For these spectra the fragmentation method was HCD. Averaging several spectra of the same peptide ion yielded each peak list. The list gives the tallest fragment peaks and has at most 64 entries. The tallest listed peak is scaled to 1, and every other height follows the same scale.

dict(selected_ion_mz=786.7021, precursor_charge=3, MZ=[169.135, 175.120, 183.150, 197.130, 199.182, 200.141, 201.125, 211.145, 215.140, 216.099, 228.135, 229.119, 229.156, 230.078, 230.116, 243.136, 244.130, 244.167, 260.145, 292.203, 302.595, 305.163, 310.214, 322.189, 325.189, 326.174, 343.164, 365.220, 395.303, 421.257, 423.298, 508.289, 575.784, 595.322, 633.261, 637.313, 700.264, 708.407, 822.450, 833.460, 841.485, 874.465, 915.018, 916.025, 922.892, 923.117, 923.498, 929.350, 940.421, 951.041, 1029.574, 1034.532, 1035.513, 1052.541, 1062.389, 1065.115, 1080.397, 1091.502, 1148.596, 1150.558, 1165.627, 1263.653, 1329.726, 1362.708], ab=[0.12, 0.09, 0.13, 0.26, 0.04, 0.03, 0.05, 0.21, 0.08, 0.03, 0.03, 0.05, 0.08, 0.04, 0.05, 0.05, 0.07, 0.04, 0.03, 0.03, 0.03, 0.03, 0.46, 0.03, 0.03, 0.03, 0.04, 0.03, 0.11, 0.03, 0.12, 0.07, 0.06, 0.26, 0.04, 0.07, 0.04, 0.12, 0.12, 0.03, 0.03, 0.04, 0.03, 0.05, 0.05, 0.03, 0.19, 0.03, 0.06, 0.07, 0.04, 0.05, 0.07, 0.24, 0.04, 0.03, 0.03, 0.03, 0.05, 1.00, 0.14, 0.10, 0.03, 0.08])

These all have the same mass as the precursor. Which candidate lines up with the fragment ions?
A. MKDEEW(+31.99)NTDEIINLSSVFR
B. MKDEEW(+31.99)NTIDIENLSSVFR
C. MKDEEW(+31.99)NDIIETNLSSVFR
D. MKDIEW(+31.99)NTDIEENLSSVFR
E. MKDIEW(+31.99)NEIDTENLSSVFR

Best fit: C

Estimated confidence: 98%
Ions assigned: 175.120 [y1]; 260.145 [b2]; 305.163 [y2-NH3]; 322.189 [y2]; 343.164 [internal NDI]; 421.257 [y3]; 508.289 [y4]; 595.322 [y5]; 633.261 [b5]; 708.407 [y6]; 822.450 [y7]; 923.498 [y8]; 1034.532 [y9-H2O]; 1035.513 [y9-NH3]; 1052.541 [y9]; 1062.389 [b8-H2O]; 1080.397 [b8]; 1148.596 [y10-NH3]; 1165.627 [y10]